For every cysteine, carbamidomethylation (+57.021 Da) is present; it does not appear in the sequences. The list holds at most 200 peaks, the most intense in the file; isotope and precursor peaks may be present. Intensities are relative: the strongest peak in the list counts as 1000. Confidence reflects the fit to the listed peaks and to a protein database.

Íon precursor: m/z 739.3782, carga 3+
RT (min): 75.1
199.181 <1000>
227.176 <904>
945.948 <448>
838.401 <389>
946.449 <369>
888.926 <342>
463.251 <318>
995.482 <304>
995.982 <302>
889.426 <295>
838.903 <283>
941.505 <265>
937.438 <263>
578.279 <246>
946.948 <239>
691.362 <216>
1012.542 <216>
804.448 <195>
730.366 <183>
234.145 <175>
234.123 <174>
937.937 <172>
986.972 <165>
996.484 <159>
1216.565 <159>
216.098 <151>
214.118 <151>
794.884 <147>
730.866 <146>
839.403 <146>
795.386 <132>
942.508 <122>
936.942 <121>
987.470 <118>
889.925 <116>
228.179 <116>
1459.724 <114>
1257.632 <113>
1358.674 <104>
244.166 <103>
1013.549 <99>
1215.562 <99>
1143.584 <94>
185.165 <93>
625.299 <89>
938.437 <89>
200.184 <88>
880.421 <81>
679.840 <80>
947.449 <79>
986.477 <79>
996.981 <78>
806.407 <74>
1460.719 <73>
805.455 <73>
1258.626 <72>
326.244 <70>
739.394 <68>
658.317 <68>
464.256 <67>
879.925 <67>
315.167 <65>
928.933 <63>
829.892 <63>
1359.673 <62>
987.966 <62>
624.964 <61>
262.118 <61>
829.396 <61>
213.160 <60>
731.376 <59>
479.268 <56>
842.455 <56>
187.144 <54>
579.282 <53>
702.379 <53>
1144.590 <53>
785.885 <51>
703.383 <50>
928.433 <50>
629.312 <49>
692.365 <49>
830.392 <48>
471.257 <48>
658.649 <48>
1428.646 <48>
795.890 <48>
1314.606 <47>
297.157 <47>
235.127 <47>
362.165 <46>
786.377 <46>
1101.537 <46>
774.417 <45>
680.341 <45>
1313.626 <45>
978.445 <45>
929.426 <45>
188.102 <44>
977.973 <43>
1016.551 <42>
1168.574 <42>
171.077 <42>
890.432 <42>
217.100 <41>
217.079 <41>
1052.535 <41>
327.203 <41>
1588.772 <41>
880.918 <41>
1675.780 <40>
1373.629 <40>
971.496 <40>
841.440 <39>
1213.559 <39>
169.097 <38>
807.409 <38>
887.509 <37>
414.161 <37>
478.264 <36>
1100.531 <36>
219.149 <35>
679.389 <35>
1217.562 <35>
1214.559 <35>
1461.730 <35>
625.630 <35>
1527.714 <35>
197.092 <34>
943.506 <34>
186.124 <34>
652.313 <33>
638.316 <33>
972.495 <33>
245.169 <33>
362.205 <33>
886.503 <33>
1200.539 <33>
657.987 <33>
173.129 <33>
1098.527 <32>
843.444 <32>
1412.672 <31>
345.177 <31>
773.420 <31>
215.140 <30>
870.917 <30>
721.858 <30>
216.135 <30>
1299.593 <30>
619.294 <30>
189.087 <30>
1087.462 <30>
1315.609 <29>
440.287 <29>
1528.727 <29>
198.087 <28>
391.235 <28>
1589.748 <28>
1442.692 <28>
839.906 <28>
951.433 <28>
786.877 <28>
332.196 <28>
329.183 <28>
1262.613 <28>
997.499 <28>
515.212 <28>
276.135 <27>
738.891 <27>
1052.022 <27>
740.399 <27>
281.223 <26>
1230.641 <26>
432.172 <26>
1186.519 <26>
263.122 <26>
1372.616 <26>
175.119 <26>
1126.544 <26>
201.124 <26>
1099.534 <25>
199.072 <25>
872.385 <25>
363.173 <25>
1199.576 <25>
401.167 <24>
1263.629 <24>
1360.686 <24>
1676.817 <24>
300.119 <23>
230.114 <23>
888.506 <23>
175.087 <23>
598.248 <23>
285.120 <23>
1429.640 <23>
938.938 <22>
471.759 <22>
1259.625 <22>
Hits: {"LLVNTSETTNMAHLIDTQSK": "99%"}
Elemental formula: C93H158N26O34S | Calculated mass: 2215.1154 Da | Observed mass: 2215.113 Da | Order not fixed by the main ion series: S19-K20
Annotation: internal-TS-H2O at 171.077, internal-LV-CO at 185.165, internal-VN-CO at 186.124, internal-NT-CO at 188.102, internal-TS at 189.087, internal-NT-H2O at 198.087, a2 at 199.181, a2 13C at 200.184, internal-LV at 213.160, internal-VN at 214.118, internal-NT at 216.098, y2-H2O at 216.135, internal-NT 13C at 217.100, b2 at 227.176, b2 13C at 228.179, internal-TQ at 230.114, y2 at 234.145, internal-VNT-H2O at 297.157, internal-VNT at 315.167, b3 at 326.244, internal-LVN at 327.203, y3-NH3 at 345.177, y3 at 362.205, internal-NTSE at 432.172, b4 at 440.287, y4 at 463.251, y4 13C at 464.256, y8 2+ at 471.257, y8 2+ 13C at 471.759, y5 at 578.279, y5 13C at 579.282, y11 2+ at 629.312, y12 2+ at 679.840, y12 2+ 13C at 680.341, y6 at 691.362, y6 13C at 692.365, y13-NH3 2+ at 721.858, y13 2+ at 730.366, y13 2+ 13C at 730.866, y14-H2O 2+ at 785.885, y14 2+ at 794.884, y14 2+ 13C at 795.386, y14 2+ 13C2 at 795.890, y7 at 804.448, y7 13C at 805.455, y15-H2O 2+ at 829.396, y15-H2O 2+ 13C at 829.892, y15-H2O 2+ 13C2 at 830.392, y15 2+ at 838.401, y15 2+ 13C at 838.903, y15 2+ 13C2 at 839.403, y15 2+ 13C3 at 839.906, y16-H2O 2+ at 879.925, y16-NH3 2+ at 880.421, y16-NH3 2+ 13C at 880.918, y16 2+ at 888.926, y16 2+ 13C at 889.426, y16 2+ 13C2 at 889.925, y16 2+ 13C3 at 890.432, y17-H2O 2+ at 936.942, y17-NH3 2+ at 937.438, y17-NH3 2+ 13C at 937.937, y17-NH3 2+ 13C2 at 938.437, y17-NH3 2+ 13C3 at 938.938, y8 at 941.505, y8 13C at 942.508, y8 13C2 at 943.506, y17 2+ at 945.948, y17 2+ 13C at 946.449, y17 2+ 13C2 at 946.948, y17 2+ 13C3 at 947.449, y18-H2O 2+ at 986.477, y18-NH3 2+ at 986.972, y18-NH3 2+ 13C at 987.470, y18-NH3 2+ 13C2 at 987.966, y18 2+ at 995.482, y18 2+ 13C at 995.982, y18 2+ 13C2 at 996.484, y18 2+ 13C3 at 996.981, y9 at 1012.542, y9 13C at 1013.549, y19 2+ at 1052.022, y10 at 1143.584, y10 13C at 1144.590, y11 at 1257.632, y11 13C at 1258.626, y11 13C2 at 1259.625, y12 at 1358.674, y12 13C at 1359.673, y12 13C2 at 1360.686, y13-NH3 at 1442.692, y13 at 1459.724, y13 13C at 1460.719, y13 13C2 at 1461.730, y14 at 1588.772

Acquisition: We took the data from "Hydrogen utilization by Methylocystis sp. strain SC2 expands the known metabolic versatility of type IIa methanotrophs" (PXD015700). Sample origin: Methylocystis hydrogenophila. Sample details: strain: SC2; material: cells. Digestion protease: trypsin. Measurements were performed with Q Exactive as the instrument.